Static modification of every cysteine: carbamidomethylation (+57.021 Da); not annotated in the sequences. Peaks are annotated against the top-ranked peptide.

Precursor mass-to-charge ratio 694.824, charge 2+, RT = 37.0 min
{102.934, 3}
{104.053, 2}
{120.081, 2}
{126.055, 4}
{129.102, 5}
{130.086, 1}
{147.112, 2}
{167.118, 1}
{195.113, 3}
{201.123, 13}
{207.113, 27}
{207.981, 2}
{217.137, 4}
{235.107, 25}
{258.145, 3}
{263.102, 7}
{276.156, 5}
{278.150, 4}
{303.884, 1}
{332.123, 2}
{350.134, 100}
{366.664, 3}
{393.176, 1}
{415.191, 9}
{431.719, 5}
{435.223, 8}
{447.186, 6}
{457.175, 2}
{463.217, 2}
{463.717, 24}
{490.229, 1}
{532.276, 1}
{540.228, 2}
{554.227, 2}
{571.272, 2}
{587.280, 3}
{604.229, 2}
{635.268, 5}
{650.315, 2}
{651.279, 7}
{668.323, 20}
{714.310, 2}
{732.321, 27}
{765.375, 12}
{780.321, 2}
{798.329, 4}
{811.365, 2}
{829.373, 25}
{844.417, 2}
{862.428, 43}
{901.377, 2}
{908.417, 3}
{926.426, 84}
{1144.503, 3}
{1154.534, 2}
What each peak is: 147.112 y1 +K; 276.156 y2 +E; 635.268 y5 +PM(ox)D; 732.321 y6 +P; 366.664 y6^2; 829.373 y7 +P; 415.191 y7^2; 926.426 y8 +P; 463.717 y8^2; 1154.534 y10 +DI; 235.107 b2 +SF; 350.134 b3 +D; 463.217 b4 +I; 129.102 y1-18; 130.086 y1-17; 258.145 y2-18; 571.272 y5-64; 668.323 y6-64; 714.310 y6-18; 765.375 y7-64; 811.365 y7-18; 862.428 y8-64; 908.417 y8-18; 431.719 y8-64^2; 332.123 b3-18; 207.113 a2; 435.223 a4; 167.118 internal-PP-28; 195.113 internal-PP; 263.102 internal-FD; 457.175 internal-PPM(ox)D; 554.227 internal-PPPM(ox)D; 651.279 internal-PPPPM(ox)D; 104.053 immonium M; 120.081 immonium F
Possible identities:
#1 SFDIPPPPM(ox)DEK, 0.99
Monoisotopic mass: 1387.6330 Da
Protein match: Phosphoglycerate mutase 2 (PGAM2, P15259)
Location: 118-129
Organism: Homo sapiens
Measured neutral mass: 1387.633 Da

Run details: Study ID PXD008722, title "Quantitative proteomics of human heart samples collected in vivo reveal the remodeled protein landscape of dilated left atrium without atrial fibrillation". Derived from Homo sapiens. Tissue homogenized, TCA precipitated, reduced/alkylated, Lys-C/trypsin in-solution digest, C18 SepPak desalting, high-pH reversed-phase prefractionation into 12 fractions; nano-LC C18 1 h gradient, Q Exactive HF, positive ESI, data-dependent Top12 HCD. Recorded for this sample: material: right atrium biopsy; clinical group: mitral valve regurgitation; fraction: 1. The enzyme used for digestion was trypsin. MS/MS fragmentation: HCD.